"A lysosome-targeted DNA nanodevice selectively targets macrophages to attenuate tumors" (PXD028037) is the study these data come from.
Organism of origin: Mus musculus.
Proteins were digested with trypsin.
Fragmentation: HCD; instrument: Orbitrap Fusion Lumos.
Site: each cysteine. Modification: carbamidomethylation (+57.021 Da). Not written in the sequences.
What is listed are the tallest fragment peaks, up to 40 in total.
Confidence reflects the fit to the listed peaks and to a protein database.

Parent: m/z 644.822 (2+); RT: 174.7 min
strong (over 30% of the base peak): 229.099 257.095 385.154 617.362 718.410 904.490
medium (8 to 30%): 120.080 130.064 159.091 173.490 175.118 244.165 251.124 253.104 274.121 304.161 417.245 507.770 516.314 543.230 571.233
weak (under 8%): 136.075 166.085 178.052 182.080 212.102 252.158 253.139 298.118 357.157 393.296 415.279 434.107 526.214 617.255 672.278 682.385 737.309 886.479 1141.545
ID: CLQ[Ammonia-loss]WTTVIER
ID confidence: fair
Annotation: 718.41 (y6) | 904.49 (y7) | 617.36 (y5) | 385.15 (b3) | 417.25 (y3) | 159.09 (Imm-W) | 516.31 (y4) | 175.12 (y1) | 571.23 (b4) | 304.16 (y2) | 274.12 (b2) | 886.48 (y7-H2O) | 672.28 (b5) | 298.12 (internal-Q[Ammonia-loss]W) | 357.16 (a3)